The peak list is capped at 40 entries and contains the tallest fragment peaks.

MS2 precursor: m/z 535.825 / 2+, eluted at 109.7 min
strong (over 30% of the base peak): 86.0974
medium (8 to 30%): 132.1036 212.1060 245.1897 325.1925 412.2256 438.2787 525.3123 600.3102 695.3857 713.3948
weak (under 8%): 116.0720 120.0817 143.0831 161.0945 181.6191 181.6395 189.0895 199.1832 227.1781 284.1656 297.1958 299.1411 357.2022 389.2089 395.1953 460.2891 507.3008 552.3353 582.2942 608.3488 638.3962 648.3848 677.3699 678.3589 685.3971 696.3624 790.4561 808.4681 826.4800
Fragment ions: y1 = 132.1036; y2 = 245.1897; b2 = 189.0895; b4 = 389.2089; b6 = 600.3102; b7 = 713.3948; b8 = 826.4800; y2-H2O = 227.1781; b3-H2O = 284.1656; b6-H2O = 582.2942; b7-H2O = 695.3857; b7-NH3 = 696.3624; b8-H2O = 808.4681; a2 = 161.0945; a7 = 685.3971; PN internal = 212.1060; SPN internal = 299.1411; PNI internal = 325.1925; LSPN internal = 412.2256; PNII internal = 438.2787; imm(L/I) = 86.0974
Candidates, best first:
* STLSPNIIIL (firm, 99%)
Molecular formula: C49H87N11O15; Backbone bonds with an ion: 6 of 9; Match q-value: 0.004; Observed mass: 1069.635 Da; Residues whose order the peaks leave open: S1-T2, L3-S4, P5-N6

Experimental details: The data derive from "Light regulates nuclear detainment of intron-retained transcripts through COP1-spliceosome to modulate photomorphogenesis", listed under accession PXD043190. Organism(s): Arabidopsis thaliana. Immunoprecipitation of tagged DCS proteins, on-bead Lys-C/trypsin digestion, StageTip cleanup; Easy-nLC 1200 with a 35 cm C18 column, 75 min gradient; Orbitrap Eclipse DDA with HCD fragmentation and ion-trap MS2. The sample: genotype: DCS2 overexpression (YFP tag); treatment: immunoprecipitation bait DCS2 (YFP tag). Enzyme: trypsin. Fragmented by HCD.